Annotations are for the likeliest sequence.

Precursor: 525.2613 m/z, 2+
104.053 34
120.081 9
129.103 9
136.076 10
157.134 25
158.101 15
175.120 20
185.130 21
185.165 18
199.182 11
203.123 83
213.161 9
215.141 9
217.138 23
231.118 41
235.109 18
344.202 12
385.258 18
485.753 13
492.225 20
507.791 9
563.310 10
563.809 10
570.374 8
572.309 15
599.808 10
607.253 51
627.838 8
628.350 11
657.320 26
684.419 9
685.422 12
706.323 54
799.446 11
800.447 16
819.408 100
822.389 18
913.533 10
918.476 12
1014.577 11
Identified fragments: 175.120 is y(1) +R, 492.225 is y(4) +EMG, 607.253 is y(5) +D, 706.323 is y(6) +V, 819.408 is y(7) +L, 918.476 is y(8) +V, 231.118 is b(2) +MV, 344.202 is b(3) +L, 203.123 is a(2), 185.165 is int VL-CO, 213.161 is int VL, 104.053 is immonium M
Top hit: MVLVDEMGR
Certainty: 99%
Elemental formula: C43H76N12O14S2 | Calculated mass: 1048.5045 Da | Error: +3.3 ppm | Bonds covered: 6 of 8 | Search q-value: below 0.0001 | Species: Acididesulfobacillus acetoxydans | Order not shown by the fragments: E6-G8
Likely also present: LAMIETLDNGKPIR (3+), giving 185.130 is b(2), 385.258 is y(3), 570.374 is y(5), 684.419 is y(6), 799.446 is y(7)

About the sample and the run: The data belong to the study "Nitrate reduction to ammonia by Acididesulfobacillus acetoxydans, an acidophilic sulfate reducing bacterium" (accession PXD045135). The sample analysed here came from Acididesulfobacillus acetoxydans. Experimental condition: strain: DSM 29876; material: cells; medium: anoxic basal medium with glycerol and yeast extract; time: mid-exponential phase; treatment: nitrate as electron acceptor (20 mM nitrate). The digesting enzyme was trypsin. Instrument: Orbitrap Exploris 480 (fragmentation by HCD).